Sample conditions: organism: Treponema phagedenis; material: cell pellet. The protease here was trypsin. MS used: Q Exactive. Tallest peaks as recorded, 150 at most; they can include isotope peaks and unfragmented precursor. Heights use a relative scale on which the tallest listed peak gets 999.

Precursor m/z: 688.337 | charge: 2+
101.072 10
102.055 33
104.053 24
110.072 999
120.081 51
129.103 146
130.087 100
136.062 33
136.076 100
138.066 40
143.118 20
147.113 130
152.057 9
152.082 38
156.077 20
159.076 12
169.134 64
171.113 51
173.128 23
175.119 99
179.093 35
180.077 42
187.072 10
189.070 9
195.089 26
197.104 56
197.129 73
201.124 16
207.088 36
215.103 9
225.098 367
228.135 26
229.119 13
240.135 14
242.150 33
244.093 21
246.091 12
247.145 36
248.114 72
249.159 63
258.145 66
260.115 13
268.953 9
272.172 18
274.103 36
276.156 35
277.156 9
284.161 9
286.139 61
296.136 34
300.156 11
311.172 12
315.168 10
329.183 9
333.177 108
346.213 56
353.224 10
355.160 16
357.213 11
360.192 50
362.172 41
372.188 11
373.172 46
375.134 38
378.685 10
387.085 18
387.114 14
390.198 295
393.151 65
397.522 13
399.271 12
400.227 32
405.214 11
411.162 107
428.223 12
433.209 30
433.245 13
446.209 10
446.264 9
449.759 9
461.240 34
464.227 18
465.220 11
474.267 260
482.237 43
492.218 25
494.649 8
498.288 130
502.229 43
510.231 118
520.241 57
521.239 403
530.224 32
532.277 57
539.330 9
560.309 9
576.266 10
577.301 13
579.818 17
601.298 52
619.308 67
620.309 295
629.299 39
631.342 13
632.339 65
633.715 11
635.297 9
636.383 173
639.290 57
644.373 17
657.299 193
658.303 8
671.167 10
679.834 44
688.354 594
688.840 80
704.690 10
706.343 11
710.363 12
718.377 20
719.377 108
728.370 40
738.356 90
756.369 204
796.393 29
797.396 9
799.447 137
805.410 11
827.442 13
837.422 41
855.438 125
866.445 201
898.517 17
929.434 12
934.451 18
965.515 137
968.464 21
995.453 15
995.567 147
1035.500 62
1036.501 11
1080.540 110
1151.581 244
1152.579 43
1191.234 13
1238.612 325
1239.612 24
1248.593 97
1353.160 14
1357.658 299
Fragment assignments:
147.113	y1
276.156	y2
333.177	y3
390.198	y4
521.239	y5
620.309	y6
719.377	y7
360.192	y7++
866.445	y8
965.515	y9
1080.540	y10
1151.581	y11
1238.612	y12
225.098	b2
296.136	b3
411.162	b4
510.231	b5
657.299	b6
756.369	b7
378.685	b7++
855.438	b8
428.223	b8++
129.103	y1-H2O
130.087	y1-NH3
258.145	y2-H2O
315.168	y3-H2O
372.188	y4-H2O
373.172	y4-NH3
207.088	b2-H2O
393.151	b4-H2O
492.218	b5-H2O
639.290	b6-H2O
738.356	b7-H2O
837.422	b8-H2O
968.464	b9-H2O
197.104	a2
482.237	a5
728.370	a7
827.442	a8
159.076	int SA
187.072	int AD
189.070	int MG
215.103	int DV
244.093	int GGE
246.091	int MGG
247.145	int VF
274.103	int SAD
286.139	int ADV
346.213	int VFV
362.172	int DVF
375.134	int MGGE
433.209	int ADVF
461.240	int DVFV
102.055	Imm-E
104.053	Imm-M
110.072	Imm-H
120.081	Imm-F
277.156	y2 13C
658.303	b6 13C
1152.579	y11 13C
1239.612	y12 13C
Candidates, best first:
1. HSADVFVVMGGEK (secure)
Share of listed intensity explained: 60%
Backbone bonds with an ion: 12 of 12
Measured neutral mass: 1374.659 Da